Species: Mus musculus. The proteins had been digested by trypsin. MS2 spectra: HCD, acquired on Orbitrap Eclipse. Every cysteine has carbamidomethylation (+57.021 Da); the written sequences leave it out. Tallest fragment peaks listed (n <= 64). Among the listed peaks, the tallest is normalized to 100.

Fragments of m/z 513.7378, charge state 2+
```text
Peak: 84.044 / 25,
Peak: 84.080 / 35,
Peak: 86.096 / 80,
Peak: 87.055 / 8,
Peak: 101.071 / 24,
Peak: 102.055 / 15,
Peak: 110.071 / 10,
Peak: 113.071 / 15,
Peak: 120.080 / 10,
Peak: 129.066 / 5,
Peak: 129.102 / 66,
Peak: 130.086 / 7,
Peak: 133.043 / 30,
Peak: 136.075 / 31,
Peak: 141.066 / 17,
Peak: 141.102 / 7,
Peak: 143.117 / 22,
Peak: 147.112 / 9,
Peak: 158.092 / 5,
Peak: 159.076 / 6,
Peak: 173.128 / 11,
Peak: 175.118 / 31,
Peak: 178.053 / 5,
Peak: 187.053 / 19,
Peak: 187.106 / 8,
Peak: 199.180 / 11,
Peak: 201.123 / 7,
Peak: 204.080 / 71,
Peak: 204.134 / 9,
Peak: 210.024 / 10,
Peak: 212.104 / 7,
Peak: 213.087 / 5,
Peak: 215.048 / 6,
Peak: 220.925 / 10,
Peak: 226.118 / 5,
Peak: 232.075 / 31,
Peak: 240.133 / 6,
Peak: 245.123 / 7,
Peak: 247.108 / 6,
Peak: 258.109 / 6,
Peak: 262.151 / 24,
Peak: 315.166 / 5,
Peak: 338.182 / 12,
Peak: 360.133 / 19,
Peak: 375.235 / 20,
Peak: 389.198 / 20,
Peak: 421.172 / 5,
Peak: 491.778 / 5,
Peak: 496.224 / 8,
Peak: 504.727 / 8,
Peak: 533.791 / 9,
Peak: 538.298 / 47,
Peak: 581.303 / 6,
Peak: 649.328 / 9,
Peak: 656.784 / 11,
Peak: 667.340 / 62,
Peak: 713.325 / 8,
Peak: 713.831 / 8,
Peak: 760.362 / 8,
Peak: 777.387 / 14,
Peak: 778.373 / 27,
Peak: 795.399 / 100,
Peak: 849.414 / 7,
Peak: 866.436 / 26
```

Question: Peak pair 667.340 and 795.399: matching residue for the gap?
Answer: The gap is 128.059, which matches glutamine (Q), residue mass 128.059.

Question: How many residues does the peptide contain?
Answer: Number of residues: 8.

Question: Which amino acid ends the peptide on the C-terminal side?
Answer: Arginine, R.

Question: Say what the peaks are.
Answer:
175.12 → y1+ +R
262.15 → y2+ +S
375.24 → y3+ +L
538.30 → y4+ +Y
667.34 → y5+ +E
795.40 → y6+ +Q
866.44 → y7+ +A
232.08 → b2+ +CA
360.13 → b3+ +Q
158.09 → y1-NH3+
245.12 → y2-NH3+
649.33 → y5-H2O+
777.39 → y6-H2O+
778.37 → y6-NH3+
389.20 → y6-H2O++
849.41 → y7-NH3+
133.04 → a1+
204.08 → a2+
504.73 → p-H2O++
173.13 → internal LS-CO
201.12 → internal LS
258.11 → internal QE
421.17 → internal QEY
84.04 → imm E-H2O
86.10 → imm L/I
101.07 → imm Q
102.06 → imm E
136.08 → imm Y

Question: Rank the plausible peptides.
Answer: CAQEYLSR
Match probability: 99%
Next best: none close

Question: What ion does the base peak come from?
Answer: The ion y6+ accounts for m/z 795.399: the last 6 residues (QEYLSR), charge 1+.

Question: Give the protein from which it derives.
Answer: Transforming acidic coiled-coil-containing protein 2 (Tacc2, Q9JJG0), residues 1060 to 1067.